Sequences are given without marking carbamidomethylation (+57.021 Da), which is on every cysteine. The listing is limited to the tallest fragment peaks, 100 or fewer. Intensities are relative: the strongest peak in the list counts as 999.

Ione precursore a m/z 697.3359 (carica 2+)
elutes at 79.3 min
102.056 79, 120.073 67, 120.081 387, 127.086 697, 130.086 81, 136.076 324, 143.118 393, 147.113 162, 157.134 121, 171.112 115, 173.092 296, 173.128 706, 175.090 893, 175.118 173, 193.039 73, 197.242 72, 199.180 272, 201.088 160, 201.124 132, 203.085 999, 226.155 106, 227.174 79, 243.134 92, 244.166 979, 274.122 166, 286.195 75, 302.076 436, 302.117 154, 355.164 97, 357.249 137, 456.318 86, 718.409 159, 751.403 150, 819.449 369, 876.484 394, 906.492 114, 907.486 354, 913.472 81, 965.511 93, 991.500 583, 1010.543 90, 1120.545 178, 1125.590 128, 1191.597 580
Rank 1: AMAEDGTFDVLPK - very high, 99%
Formula: C61H96N14O21S; Share of listed intensity explained: 57%; Backbone bonds with an ion: 10 of 12; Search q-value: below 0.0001
Interpreted peaks: 102.06: immonium E | 120.08: immonium F | 130.09: y1-NH3 | 147.11: y1 | 173.09: int(AE-CO) | 175.09: a2 | 201.09: int(AE) | 203.09: b2 | 226.16: y2-H2O | 244.17: y2 | 274.12: b3 | 357.25: y3 | 456.32: y4 | 718.41: y6 | 819.45: y7 | 876.48: y8 | 991.50: y9 | 1120.55: y10 | 1191.60: y11

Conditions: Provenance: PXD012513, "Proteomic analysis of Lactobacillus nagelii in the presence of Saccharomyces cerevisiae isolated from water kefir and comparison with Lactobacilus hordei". Sample conditions: organism: Liquorilactobacillus hordei; strain: TMW 1.1822; material: whole culture cells; treatment: none (single culture); time: 10 hour; medium: water kefir medium. Enzyme: trypsin. Mass spectrometer: Q Exactive HF. Fragmentation method: HCD.